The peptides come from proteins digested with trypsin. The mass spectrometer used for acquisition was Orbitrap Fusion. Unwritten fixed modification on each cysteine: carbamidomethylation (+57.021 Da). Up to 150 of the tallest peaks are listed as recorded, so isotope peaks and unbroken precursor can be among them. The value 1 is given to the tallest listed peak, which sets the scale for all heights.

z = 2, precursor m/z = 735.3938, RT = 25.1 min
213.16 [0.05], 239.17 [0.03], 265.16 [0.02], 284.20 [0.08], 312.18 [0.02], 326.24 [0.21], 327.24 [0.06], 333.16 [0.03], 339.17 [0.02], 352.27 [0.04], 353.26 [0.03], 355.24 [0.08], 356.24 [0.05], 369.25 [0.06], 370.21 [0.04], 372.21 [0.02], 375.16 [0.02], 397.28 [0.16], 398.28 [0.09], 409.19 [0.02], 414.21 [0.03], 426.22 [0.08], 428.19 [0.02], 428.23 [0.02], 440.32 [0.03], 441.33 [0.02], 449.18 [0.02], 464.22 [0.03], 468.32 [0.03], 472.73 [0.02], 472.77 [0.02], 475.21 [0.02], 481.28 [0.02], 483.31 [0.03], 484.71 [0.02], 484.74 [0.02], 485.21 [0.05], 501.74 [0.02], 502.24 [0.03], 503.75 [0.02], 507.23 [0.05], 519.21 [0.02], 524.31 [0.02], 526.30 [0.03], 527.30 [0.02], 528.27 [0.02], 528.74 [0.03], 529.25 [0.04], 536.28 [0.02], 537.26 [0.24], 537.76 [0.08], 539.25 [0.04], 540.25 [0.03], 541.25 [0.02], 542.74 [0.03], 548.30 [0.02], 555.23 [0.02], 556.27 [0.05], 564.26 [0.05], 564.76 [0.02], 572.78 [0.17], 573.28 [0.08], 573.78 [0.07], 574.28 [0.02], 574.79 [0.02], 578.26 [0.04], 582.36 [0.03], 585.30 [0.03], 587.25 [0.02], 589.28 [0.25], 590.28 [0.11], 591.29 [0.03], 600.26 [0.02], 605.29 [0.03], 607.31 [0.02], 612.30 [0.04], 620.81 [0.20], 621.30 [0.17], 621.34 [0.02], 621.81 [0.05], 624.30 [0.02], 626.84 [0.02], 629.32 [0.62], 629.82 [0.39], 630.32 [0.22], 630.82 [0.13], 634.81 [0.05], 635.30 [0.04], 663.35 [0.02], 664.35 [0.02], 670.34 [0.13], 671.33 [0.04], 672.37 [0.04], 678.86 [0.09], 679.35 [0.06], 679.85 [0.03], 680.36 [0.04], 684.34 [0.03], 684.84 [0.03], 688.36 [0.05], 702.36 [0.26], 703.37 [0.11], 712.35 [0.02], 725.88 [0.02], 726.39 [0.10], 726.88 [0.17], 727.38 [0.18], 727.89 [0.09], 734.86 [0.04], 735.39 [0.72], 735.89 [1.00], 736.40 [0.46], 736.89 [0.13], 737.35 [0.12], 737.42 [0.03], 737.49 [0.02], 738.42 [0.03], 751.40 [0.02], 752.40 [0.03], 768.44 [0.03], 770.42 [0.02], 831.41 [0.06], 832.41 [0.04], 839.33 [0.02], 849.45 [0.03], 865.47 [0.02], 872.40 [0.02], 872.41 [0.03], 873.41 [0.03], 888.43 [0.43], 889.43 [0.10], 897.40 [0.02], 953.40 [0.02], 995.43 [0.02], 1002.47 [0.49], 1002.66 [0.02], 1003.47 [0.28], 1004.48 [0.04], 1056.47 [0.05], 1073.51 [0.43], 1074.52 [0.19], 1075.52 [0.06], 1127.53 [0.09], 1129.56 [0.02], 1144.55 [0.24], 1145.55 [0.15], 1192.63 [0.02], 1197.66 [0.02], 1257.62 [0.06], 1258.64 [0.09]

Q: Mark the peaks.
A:
312.18	y2
426.22	y3
589.28	y4
702.36	y5
831.41	y6
888.43	y7
1002.47	y8
501.74	y8^2
1073.51	y9
537.26	y9^2
1144.55	y10
572.78	y10^2
1257.62	y11
629.32	y11^2
678.86	y12^2
213.16	b2
326.24	b3
397.28	b4
468.32	b5
582.36	b6
409.19	y3-NH3
1056.47	y9-NH3
528.74	y9-NH3^2
1127.53	y10-NH3
564.26	y10-NH3^2
620.81	y11-NH3^2
670.34	y12-NH3^2
751.40	b8-NH3
440.32	a5
726.39	p-H2O^2
726.88	p-NH3^2
735.39	p^2
284.20	int. VLA
355.24	int. VLAA
370.21	int. LAAN
327.24	b3 M+1
537.76	y9^2 M+1
564.76	y10-NH3^2 M+1
573.28	y10^2 M+1
573.78	y10^2 M+2
590.28	y4 M+1
591.29	y4 M+2
621.30	y11-NH3^2 M+1
621.81	y11-NH3^2 M+2
629.82	y11^2 M+1
630.32	y11^2 M+2
630.82	y11^2 M+3
703.37	y5 M+1
727.38	p-NH3^2 M+1
735.89	p^2 M+1
736.40	p^2 M+2
736.89	p^2 M+3
832.41	y6 M+1
889.43	y7 M+1
1003.47	y8 M+1
1004.48	y8 M+2
1074.52	y9 M+1
1075.52	y9 M+2
1145.55	y10 M+1

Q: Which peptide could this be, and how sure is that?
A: LVLAANGEIYNHR
ID confidence: very high, 99%
Other contenders: n/a

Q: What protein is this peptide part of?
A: asparagine synthase (glutamine-hydrolyzing) (asnB, A0A246GA45, Flavobacterium columnare), residues 70 to 82 (other genes whose proteins hold it: 1).